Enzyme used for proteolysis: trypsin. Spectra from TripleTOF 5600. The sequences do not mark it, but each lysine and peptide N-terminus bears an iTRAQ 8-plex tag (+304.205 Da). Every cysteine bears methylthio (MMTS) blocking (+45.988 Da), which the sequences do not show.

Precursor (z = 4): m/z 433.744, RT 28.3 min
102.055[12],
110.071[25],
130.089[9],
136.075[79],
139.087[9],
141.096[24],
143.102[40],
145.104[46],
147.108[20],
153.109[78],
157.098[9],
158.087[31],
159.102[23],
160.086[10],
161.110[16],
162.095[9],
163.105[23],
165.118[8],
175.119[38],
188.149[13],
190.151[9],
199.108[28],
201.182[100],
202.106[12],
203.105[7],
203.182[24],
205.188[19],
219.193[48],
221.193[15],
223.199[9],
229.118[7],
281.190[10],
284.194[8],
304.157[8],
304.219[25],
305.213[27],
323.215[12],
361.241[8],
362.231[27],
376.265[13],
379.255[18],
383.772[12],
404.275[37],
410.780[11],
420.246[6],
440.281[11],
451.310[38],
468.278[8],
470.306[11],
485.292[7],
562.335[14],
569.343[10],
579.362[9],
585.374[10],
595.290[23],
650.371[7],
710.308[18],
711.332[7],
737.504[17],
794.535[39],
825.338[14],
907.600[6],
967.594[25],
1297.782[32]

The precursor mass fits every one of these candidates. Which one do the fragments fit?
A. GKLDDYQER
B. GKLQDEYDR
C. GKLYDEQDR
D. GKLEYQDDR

Choice A, GKLDDYQER.

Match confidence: 99%
Assignments: 175.119: y1; 304.157: y2; 595.290: y4; 710.308: y5; 825.338: y6; 362.231: b1; 794.535: b2; 569.343: b5^2; 102.055: immonium E; 136.075: immonium Y; 305.213: tag ion